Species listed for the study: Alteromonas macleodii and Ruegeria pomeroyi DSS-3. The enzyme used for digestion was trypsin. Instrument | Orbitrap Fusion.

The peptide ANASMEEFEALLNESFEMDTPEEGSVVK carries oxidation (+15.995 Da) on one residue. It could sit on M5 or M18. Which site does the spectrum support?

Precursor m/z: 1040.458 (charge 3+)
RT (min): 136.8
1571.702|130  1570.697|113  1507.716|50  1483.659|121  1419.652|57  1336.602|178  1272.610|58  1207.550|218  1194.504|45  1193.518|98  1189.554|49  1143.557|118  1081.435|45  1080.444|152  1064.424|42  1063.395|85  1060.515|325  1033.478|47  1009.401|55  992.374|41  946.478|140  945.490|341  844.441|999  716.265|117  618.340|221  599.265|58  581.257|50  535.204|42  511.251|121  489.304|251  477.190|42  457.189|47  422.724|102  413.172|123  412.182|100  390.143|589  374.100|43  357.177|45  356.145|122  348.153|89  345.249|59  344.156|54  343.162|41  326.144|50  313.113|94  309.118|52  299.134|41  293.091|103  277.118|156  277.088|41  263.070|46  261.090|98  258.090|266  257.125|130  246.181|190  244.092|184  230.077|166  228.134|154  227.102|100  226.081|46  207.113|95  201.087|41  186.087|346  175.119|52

Take y11 at 1207.550, y12 at 1336.602 and y13 at 1483.659: this evidence fits M18 and not M5. So it is M18: ANASMEEFEALLNESFEM[Oxidation]DTPEEGSVVK.

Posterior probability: 99%
Fragment matches:
246.181	y2 +VK
345.249	y3 +V
489.304	y5 +GS
618.340	y6 +E
844.441	y8 +PE
422.724	y8^2
945.490	y9 +T
1060.515	y10 +D
1207.550	y11 +M[Oxidation]
1336.602	y12 +E
1483.659	y13 +F
1570.697	y14 +S
186.087	b2 +AN
257.125	b3 +A
344.156	b4 +S
1009.401	b9
1193.518	b11 +AL
1143.557	y11-CH4SO
1189.554	y11-H2O
326.144	b4-H2O
457.189	b5-H2O
716.265	b7-NH3
992.374	b9-NH3
1063.395	b10-NH3
201.087	internal-EA
226.081	internal-NE-H2O
227.102	internal-PE
228.134	internal-LN
244.092	internal-NE
261.090	internal-ME
263.070	internal-M[Oxidation]D
277.088	internal-EM[Oxidation]
277.118	internal-EF
348.153	internal-FEA
356.145	internal-PEE
357.177	internal-LNE
535.204	internal-EEFE
599.265	internal-PEEGSV
1571.702	y14 M+1